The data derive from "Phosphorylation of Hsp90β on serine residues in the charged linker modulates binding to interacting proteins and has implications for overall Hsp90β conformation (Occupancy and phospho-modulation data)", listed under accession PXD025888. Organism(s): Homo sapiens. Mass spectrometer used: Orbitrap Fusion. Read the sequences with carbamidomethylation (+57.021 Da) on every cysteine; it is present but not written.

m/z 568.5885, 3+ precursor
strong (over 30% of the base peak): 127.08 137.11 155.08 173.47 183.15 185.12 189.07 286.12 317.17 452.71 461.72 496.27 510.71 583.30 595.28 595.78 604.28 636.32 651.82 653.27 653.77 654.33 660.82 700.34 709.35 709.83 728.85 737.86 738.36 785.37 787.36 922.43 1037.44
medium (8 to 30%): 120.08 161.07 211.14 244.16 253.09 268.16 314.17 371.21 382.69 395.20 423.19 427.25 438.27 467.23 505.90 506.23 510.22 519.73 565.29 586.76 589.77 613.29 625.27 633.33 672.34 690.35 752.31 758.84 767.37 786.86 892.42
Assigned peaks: y1+ +R[Label:13C(6)15N(4)] (185.12), y2+ +E (314.17), y3+ +I (427.25), y6+ +ASS[Phospho] (752.31), y8++ +HM (510.71), y11++ +GLD (653.27), y12++ +L (709.83), y13+++ +P (505.90), y14++ +G (786.86), b2+ +MG (189.07), b3+ +P (286.12), y4-H3PO4+ (496.27), y5-H3PO4+ (583.30), y6-H3PO4+ (654.33), y7-H3PO4+ (785.37), y8-H3PO4+ (922.43), y8-H3PO4++ (461.72), y9-H3PO4+ (1037.44), y11-H3PO4++ (604.28), y12-H3PO4++ (660.82), y13-H3PO4++ (709.35), y14-H3PO4++ (737.86), a2+ (161.07), internal GP-CO (127.08), internal GP (155.08), internal PL-CO (183.15), internal PL (211.14), internal DH (253.09), internal GPL (268.16), internal GLDH (423.19), internal PLGLDH (633.33), y13+++ M+1 (506.23), y11++ M+1 (653.77), y14-H3PO4++ M+1 (738.36), y14++ M+1 (787.36)
Match: MGPLGLDHMASS[Phospho]IER[Label:13C(6)15N(4)]
Assignment confidence: strong
Next best: MGPLGLDHMAS[Phospho]SIER[Label:13C(6)15N(4)], very weak
The fragments leave the site open.
Modifications: phosphorylation on S12 and a heavy SILAC label on R15
Mass error: -0.6 ppm
Taxon: Homo sapiens
Order taken from the database: G5-D7, H8-M9, A10-S12